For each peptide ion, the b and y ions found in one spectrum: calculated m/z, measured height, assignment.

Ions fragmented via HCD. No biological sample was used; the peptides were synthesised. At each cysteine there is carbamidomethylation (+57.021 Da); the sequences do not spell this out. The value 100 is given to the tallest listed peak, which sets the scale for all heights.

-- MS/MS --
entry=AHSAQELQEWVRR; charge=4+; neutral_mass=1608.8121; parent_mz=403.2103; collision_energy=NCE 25
175.1190|7% <y1>
209.1033|12% <b2>
248.1192|4% <b5(2+)>
296.1353|8% <b3>
308.6875|11% <y4(2+)>
312.6404|1% <b6(2+)>
329.5225|3% <y7(3+)>
367.1725|13% <b4>
373.2088|31% <y5(2+)>
437.2381|100% <y6(2+)>
493.7802|54% <y7(2+)>
495.2310|15% <b5>
558.3015|47% <y8(2+)>
622.3307|1% <y9(2+)>
624.2736|25% <b6>

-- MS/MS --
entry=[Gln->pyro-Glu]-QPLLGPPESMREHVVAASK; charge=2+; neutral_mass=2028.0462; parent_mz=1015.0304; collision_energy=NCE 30
147.1128|9% <y1>
209.0921|4% <b2>
234.1448|23% <y2>
305.1819|22% <y3>
376.2191|58% <y4>
435.2602|21% <b4>
475.2875|48% <y5>
492.2816|22% <b5>
574.3559|17% <y6>
589.3344|7% <b6>
728.3561|100% <b13(2+)>
769.3932|59% <y14(2+)>
777.8903|66% <b14(2+)>
797.9039|55% <y15(2+)>
827.4245|57% <b15(2+)>
840.4574|5% <y8>
854.4460|12% <y16(2+)>
862.9431|66% <b16(2+)>
898.4616|44% <b17(2+)>
902.4618|11% <b9>
941.9777|22% <b18(2+)>
1214.6310|7% <y11>
1318.6460|14% <b12>
1440.7263|15% <y13>
1455.7050|10% <b13>
1537.7792|24% <y14>
1554.7733|19% <b14>
1594.8007|16% <y15>
1653.8418|22% <b15>
1724.8789|7% <b16>

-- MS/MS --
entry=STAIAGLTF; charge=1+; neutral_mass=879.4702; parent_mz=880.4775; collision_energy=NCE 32
166.0863|14% <y1>
189.0870|15% <b2>
260.1241|100% <b3>
267.1339|73% <y2>
373.2082|55% <b4>
444.2453|26% <b5>
501.2667|76% <b6>
614.3508|19% <b7>
715.3985|16% <b8>

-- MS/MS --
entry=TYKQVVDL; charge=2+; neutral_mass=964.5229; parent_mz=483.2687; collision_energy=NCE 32
132.1019|65% <y1>
247.1288|100% <y2>
265.1183|15% <b2>
310.6738|4% <b5(2+)>
393.2133|13% <b3>
417.7214|4% <b7(2+)>
521.2719|49% <b4>
573.3243|3% <y5>
620.3402|74% <b5>
701.4192|45% <y6>
719.4086|21% <b6>
834.4356|16% <b7>
864.4825|4% <y7>